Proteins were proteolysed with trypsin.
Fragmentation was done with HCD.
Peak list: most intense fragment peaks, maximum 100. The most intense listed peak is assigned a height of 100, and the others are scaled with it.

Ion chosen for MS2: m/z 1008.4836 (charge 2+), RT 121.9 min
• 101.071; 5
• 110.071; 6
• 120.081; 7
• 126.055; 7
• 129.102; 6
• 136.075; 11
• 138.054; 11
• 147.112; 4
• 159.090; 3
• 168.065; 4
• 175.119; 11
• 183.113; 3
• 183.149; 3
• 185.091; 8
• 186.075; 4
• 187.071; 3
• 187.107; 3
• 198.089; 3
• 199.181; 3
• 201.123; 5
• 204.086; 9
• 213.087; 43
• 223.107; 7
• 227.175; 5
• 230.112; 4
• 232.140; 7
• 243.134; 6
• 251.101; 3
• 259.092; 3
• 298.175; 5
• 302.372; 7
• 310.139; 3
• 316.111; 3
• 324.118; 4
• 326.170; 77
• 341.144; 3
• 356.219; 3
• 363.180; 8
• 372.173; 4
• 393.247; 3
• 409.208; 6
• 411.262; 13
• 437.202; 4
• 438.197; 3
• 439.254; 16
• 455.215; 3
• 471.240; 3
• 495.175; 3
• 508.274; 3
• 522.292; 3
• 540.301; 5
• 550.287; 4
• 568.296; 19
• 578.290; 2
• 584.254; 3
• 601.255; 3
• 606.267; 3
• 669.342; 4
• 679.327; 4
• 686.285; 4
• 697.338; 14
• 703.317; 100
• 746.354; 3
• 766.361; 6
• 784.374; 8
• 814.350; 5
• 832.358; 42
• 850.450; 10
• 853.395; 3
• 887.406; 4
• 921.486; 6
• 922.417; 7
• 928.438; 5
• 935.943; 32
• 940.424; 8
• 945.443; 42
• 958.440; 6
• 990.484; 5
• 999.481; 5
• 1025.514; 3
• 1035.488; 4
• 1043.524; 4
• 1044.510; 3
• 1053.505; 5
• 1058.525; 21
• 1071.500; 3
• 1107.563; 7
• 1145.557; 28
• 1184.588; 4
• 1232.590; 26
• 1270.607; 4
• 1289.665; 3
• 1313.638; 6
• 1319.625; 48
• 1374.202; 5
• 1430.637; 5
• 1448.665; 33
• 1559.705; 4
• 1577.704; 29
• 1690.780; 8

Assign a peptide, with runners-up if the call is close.
* PDLLEESSSLLEPNEMGR (prob. 99%)

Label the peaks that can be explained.
175.119 [y1], 183.113 [internal-SL-H2O], 185.091 [a2], 199.181 [internal-LL-CO], 201.123 [internal-SL], 213.087 [b2], 227.175 [internal-LL], 232.140 [y2], 243.134 [internal-LE], 259.092 [internal-EE], 298.175 [a3], 326.170 [b3], 341.144 [internal-EPN], 356.219 [internal-LLE], 363.180 [y3], 372.173 [internal-LEE], 411.262 [a4], 439.254 [b4], 471.240 [internal-DLLE], 540.301 [a5], 550.287 [b5-H2O], 568.296 [b5], 606.267 [y5], 669.342 [a6], 679.327 [b6-H2O], 686.285 [y6-NH3], 697.338 [b6], 703.317 [y6], 766.361 [b7-H2O], 784.374 [b7], 814.350 [y7-H2O], 832.358 [y7], 853.395 [b8-H2O], 940.424 [b9-H2O], 945.443 [y8], 958.440 [b9], 999.481 [precursor-H2O++], 1053.505 [b10-H2O], 1058.525 [y9], 1145.557 [y10], 1232.590 [y11], 1313.638 [b12], 1319.625 [y12], 1448.665 [y13], 1559.705 [y14-H2O], 1577.704 [y14], 1690.780 [y15]

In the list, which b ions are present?
b2, b3, b4, b5, b6, b7, b9 and b12.

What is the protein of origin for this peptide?
V-type proton ATPase 116 kDa subunit a 1 (Atp6v0a1, Q9Z1G4, Mus musculus), residues 152 to 169 (shared; other genes: 1).